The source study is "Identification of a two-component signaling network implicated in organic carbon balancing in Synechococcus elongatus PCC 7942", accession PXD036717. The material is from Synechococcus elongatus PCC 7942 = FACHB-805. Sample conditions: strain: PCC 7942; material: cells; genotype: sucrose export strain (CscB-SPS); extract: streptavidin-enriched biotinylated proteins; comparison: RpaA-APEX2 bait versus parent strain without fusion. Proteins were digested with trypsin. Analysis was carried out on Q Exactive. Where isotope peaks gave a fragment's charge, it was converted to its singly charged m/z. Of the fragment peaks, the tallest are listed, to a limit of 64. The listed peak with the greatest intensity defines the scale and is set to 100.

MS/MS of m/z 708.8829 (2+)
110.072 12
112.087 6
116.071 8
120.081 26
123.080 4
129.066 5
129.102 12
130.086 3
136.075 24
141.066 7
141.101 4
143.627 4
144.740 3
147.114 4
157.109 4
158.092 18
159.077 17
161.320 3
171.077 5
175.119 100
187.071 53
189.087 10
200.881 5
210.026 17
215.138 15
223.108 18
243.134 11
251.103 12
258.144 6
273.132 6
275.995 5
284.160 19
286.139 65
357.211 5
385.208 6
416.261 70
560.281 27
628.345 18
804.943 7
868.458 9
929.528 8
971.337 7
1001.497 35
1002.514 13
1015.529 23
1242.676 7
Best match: GEVVFTRPDLQR (confident, 99%)
Mods: none; Chemical formula: C62H101N19O19; Matched intensity: 61%; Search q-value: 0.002; Protein match: Uncharacterized protein (Synpcc7942_2281, Q31KV8); Position in protein: 170-181; Protein's organism: Synechococcus elongatus; Order not fixed by the main ion series: G1-E2, F5-R7, P8-D9, L10-Q11
Fragment matches:
- 112.087: imm R-NH3
- 120.081: imm F
- 157.109: y1-H2O
- 158.092: y1-NH3
- 159.077: a2
- 175.119: y1
- 187.071: b2
- 258.144: a3
- 286.139: b3
- 357.211: a4
- 385.208: b4
- 416.261: y3
- 628.345: y5
- 1001.497: b9
- 1015.529: y8-NH3